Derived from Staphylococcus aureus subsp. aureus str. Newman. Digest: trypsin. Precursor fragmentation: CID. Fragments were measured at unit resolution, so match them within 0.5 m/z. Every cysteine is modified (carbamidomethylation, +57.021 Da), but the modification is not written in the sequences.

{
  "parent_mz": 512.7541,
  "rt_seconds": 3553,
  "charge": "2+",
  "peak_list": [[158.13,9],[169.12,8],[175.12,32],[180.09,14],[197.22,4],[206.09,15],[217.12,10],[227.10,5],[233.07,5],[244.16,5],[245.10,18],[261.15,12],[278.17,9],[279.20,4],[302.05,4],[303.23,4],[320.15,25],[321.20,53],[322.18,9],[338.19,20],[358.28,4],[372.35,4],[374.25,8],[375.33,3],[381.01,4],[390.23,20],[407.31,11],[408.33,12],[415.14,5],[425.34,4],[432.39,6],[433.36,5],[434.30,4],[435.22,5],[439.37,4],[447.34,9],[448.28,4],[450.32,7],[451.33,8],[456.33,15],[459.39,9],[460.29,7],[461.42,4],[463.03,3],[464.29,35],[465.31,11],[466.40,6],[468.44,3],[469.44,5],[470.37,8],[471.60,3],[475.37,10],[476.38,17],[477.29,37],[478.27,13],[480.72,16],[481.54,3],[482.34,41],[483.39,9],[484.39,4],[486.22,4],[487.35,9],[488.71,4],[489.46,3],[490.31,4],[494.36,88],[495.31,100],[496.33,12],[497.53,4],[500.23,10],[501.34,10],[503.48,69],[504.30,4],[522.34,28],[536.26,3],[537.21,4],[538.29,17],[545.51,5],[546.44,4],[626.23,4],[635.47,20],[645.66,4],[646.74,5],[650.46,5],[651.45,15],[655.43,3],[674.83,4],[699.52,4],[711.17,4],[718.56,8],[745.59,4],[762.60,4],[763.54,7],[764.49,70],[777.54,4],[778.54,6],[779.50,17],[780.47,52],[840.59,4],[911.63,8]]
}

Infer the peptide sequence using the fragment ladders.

Precursor: m/z 512.7541; charge: 2+; neutral mass: 1023.494 Da.

Beginning at water plus a proton (19.018), read the y ions from the C-terminus:
y(n) 435.22: +416.20 = an unread stretch
y(n) 522.34: +87.12 = S
y(n) 635.47: +113.13 = L/I
y(n) 764.49: +129.02 = E
y(n) 911.63: +147.14 = possibly F, or M(+15.99)
From the last y ion to the whole peptide (MH+): 112.87 = L/I

b ladder, starting at 1.007 for a proton, read from the N-terminus:
b2 261.15: +260.14 = a gap consistent with E + M, or F + L/I, or L/I + M(+15.99), or P + Y
b3 390.23: +129.08 = E
b(n) 840.59: +450.36 = an unread stretch
Gap from the last b ion to MH+ - H2O: 165.90 = an unread stretch

Joining the ladders at b 840.59 and y 435.22: 250.30 = a gap consistent with H + L/I, or S + Y

The steps fix L<gap 147.14>ELS<gap 250.30><gap 165.90>, where a mass stands for residues that they leave open. Read L as L or I.

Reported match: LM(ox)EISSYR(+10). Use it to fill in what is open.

147.14 = M(ox) (calculated 147.035)
250.30 = SY (calculated 250.095)
165.90 = R(+10) (calculated 166.109)
The whole peptide comes to 1023.493 Da, against 1023.494 measured.

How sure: very strong
Ions assigned: 261.15 [b2+], 390.23 [b3+], 435.22 [y3+], 456.33 [y7++], 475.37 [a4+], 522.34 [y4+], 635.47 [y5+], 764.49 [y6+], 840.59 [b7+], 911.63 [y7+]